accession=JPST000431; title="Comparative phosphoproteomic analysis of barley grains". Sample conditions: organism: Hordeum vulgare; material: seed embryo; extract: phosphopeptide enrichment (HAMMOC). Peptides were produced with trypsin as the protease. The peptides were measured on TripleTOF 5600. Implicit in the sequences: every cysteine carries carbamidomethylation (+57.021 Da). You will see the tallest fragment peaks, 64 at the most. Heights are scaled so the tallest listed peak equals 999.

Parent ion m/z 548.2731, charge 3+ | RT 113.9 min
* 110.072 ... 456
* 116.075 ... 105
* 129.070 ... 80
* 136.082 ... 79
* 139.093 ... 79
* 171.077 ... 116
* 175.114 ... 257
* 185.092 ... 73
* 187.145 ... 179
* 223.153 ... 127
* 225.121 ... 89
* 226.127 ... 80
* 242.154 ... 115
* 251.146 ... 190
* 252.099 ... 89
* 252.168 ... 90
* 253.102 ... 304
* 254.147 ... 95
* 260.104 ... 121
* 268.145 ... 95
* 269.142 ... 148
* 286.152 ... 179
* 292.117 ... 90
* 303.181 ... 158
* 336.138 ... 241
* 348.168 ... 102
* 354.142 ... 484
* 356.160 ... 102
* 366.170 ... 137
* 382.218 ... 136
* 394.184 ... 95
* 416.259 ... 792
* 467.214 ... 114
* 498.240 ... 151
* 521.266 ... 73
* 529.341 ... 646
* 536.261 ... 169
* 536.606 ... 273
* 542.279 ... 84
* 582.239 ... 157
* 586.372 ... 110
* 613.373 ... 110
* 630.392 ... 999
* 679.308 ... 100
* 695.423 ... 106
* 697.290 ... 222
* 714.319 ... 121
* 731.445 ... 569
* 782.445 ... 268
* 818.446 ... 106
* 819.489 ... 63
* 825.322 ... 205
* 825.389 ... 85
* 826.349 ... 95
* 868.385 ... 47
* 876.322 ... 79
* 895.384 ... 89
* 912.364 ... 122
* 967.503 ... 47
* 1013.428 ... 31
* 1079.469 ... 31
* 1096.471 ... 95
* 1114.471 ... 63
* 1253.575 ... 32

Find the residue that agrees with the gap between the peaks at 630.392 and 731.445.
The gap equals 101.053 and corresponds to threonine (T), which has a residue mass of 101.048.

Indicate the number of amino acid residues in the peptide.
It has 14 residues.

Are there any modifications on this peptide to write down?
Nope.

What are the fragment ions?
303.181 y(2) +QR, 416.259 y(3) +L, 529.341 y(4) +L, 630.392 y(5) +T, 731.445 y(6) +T, 354.142 b(3) +TDH, 697.290 b(6) +LDD, 825.322 b(7) +Q, 912.364 b(8) +S, 1013.428 b(9) +T, 1114.471 b(10) +T, 286.152 y(2)-NH3, 613.373 y(5)-NH3, 1096.471 b(10)-H2O, 542.279 precursor-H2O(3+), 110.072 imm. H

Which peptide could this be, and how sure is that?
TDHLDDQSTTLLQR
Match probability: 99%

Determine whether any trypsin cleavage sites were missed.
There are none.

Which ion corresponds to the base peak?
It is y(5) at m/z 630.392: the last 5 residues (TLLQR), charge 1+.

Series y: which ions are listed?
y2, y3, y4, y5 and y6.

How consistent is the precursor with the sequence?
Using the theoretical m/z of 548.2726, one obtains an error of +1.0 ppm.